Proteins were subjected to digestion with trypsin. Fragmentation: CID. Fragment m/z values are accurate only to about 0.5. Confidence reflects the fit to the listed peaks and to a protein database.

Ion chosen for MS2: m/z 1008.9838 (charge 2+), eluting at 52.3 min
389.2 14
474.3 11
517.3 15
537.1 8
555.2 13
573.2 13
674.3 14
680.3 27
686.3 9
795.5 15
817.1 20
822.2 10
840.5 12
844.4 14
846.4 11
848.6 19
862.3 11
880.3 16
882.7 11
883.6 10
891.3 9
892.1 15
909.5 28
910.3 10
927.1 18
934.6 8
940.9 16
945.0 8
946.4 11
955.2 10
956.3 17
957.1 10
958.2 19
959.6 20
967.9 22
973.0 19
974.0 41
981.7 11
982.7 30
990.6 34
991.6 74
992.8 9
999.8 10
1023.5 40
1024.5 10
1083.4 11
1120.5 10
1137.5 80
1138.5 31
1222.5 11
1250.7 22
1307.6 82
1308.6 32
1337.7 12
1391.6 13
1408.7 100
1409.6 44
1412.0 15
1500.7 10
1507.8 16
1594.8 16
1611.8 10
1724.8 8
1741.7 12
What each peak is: 389.2 is y3; 517.3 is y4; 680.3 is y5; 795.5 is y6; 909.5 is y7; 1023.5 is y8; 1137.5 is y9; 1250.7 is y10; 1307.6 is y11; 1408.7 is y12; 1507.8 is y13; 1594.8 is y14; 848.6 is y15^2; 892.1 is y16^2; 880.3 is b9; 1222.5 is b12; 1337.7 is b13; 1500.7 is b14; 1741.7 is b16; 1120.5 is y9-NH3; 1391.6 is y12-NH3; 1724.8 is b16-NH3; 910.3 is y7 isotope; 1024.5 is y8 isotope; 1138.5 is y9 isotope; 1308.6 is y11 isotope; 1409.6 is y12 isotope
Rank 1: FSSTSVTGLNNNDYQITR - very strong
Monoisotopic mass: 2015.9548 Da
Precursor mass error: -0.9 ppm
Explained intensity: 54%
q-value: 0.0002
Order not shown by the fragments: F1-S2, T17-R18